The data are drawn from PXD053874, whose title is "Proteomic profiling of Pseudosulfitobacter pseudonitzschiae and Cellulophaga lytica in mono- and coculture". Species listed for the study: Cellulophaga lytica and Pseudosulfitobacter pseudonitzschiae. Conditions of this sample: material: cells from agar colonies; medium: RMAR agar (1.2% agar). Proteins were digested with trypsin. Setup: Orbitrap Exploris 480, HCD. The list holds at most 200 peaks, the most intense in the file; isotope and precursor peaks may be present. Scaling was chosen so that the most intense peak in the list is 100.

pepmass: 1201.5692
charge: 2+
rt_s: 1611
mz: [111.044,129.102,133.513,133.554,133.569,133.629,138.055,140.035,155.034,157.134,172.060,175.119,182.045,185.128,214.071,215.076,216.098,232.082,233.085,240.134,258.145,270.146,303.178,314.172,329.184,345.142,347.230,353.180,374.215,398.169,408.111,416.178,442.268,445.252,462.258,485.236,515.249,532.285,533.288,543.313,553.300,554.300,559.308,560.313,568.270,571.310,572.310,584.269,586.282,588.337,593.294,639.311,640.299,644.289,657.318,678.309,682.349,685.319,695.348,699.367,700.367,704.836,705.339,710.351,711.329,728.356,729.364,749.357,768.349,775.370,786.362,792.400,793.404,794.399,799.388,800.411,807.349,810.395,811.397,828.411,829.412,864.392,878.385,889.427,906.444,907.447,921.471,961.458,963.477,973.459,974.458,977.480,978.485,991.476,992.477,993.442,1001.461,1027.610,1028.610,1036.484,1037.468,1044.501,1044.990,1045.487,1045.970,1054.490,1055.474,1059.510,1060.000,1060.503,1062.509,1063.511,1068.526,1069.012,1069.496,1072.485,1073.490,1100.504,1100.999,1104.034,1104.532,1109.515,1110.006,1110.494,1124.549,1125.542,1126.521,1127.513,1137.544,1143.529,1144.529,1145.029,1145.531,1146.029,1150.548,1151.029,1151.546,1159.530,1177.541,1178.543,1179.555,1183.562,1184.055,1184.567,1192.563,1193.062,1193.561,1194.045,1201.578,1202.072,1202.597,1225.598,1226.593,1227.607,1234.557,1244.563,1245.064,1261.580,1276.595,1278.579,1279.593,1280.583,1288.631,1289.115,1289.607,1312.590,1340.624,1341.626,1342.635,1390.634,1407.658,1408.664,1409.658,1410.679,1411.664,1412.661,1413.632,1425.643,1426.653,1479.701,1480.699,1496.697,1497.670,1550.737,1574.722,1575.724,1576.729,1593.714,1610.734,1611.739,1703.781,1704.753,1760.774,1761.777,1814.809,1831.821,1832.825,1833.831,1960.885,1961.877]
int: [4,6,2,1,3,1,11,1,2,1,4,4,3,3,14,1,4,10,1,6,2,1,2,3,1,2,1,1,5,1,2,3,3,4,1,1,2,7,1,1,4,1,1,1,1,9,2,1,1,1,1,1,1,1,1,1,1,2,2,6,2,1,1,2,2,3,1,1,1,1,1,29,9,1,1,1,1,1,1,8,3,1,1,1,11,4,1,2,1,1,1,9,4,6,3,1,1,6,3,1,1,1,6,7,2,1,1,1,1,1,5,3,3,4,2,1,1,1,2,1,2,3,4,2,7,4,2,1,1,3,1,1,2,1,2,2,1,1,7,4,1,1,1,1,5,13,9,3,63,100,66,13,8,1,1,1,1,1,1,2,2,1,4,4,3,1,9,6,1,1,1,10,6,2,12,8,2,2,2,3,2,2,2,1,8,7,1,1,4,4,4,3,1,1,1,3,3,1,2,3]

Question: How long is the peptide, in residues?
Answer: It has 21 residues.

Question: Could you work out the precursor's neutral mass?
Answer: Applying (m/z − 1.00728) × 2 yields 2401.124 Da.

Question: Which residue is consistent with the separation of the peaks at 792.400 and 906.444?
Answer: It works out to 114.044, which fits asparagine (N) (residue mass 114.043).

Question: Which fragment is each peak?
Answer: a2 = 157.134, y1 = 175.119, b2 = 185.128, EK-H2O internal = 240.134, EK internal = 258.145, y2 = 303.178, b3 = 314.172, AEK internal = 329.184, y3 = 374.215, b4 = 442.268, y4 = 445.252, EKEQ internal = 515.249, y5 = 532.285, y5 isotope = 533.288, a5 = 543.313, b5-H2O = 553.300, b5-H2O isotope = 554.300, b5 = 571.310, b5 isotope = 572.310, y6 = 695.348, b6 = 699.367, b6 isotope = 700.367, y7-NH3 = 775.370, y7 = 792.400, y7 isotope = 793.404, a7 = 800.411, b7-H2O = 810.395, b7-H2O isotope = 811.397, b7 = 828.411, b7 isotope = 829.412, y8 = 906.444, y8 isotope = 907.447, a8 = 963.477, b8-H2O = 973.459, b8-H2O isotope = 974.458, y9 = 977.480, y9 isotope = 978.485, b8 = 991.476, b8 isotope = 992.477, b9-H2O = 1044.501, y18²⁺ = 1044.990, y18²⁺ isotope = 1045.487, b9 = 1062.509, b9 isotope = 1063.511, y19-H2O²⁺ = 1100.504, y19-NH3²⁺ = 1100.999, y19²⁺ = 1109.515, y10 = 1124.549, b10-H2O = 1159.530, b10 = 1177.541, b10 isotope = 1178.543, b10 2nd isotope = 1179.555, precursor-H2O²⁺ = 1192.563, precursor-NH3²⁺ = 1193.062, precursor-NH3²⁺ isotope = 1193.561, y11 = 1225.598, y11 isotope = 1226.593, y11 2nd isotope = 1227.607, b11 = 1278.579, b11 isotope = 1279.593, y12 = 1340.624, y12 isotope = 1341.626, y12 2nd isotope = 1342.635, y13 = 1411.664, y13 isotope = 1412.661, b12 = 1425.643, b12 isotope = 1426.653, b13 = 1496.697, y14 = 1574.722, y14 isotope = 1575.724, y14 2nd isotope = 1576.729, b14-NH3 = 1593.714, b14 = 1610.734, b14 isotope = 1611.739, y15 = 1703.781, y16-NH3 = 1814.809, y16 = 1831.821, y16 isotope = 1832.825, y16 2nd isotope = 1833.831, y17 = 1960.885, y17 isotope = 1961.877

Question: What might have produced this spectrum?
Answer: LAEKEQEYADTFANPYSAAQR (very high, 99%)